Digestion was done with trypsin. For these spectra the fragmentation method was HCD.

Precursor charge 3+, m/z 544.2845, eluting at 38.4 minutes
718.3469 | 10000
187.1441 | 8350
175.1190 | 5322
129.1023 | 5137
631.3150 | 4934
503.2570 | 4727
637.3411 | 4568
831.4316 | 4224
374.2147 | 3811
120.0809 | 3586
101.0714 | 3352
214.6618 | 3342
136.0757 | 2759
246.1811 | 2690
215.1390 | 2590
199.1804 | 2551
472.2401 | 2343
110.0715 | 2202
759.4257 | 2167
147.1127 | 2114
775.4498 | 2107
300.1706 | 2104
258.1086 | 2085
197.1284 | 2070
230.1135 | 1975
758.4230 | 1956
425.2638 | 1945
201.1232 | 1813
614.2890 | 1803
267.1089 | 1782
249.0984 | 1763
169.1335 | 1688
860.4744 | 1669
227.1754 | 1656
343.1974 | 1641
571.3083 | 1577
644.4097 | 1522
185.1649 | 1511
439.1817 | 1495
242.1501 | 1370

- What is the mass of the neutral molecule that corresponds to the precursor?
  Applying (m/z − 1.00728) × 3 yields 1629.832 Da.

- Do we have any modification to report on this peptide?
  No, there is none to report.

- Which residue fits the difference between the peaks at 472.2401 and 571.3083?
  A gap of 99.0682 fits valine (V), residue mass 99.0684.

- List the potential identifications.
  1. TLQEVTQLSQEAQR (0.99)

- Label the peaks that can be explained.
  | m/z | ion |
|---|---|
| 101.0714 | immonium Q |
| 175.1190 | y1 |
| 187.1441 | a2 |
| 197.1284 | b2-H2O |
| 201.1232 | VT internal |
| 215.1390 | b2 |
| 230.1135 | TQ internal |
| 242.1501 | LQ internal |
| 258.1086 | QE internal |
| 343.1974 | b3 |
| 374.2147 | y3 |
| 472.2401 | b4 |
| 503.2570 | y4 |
| 571.3083 | b5 |
| 614.2890 | y5-NH3 |
| 631.3150 | y5 |
| 718.3469 | y6 |
| 831.4316 | y7 |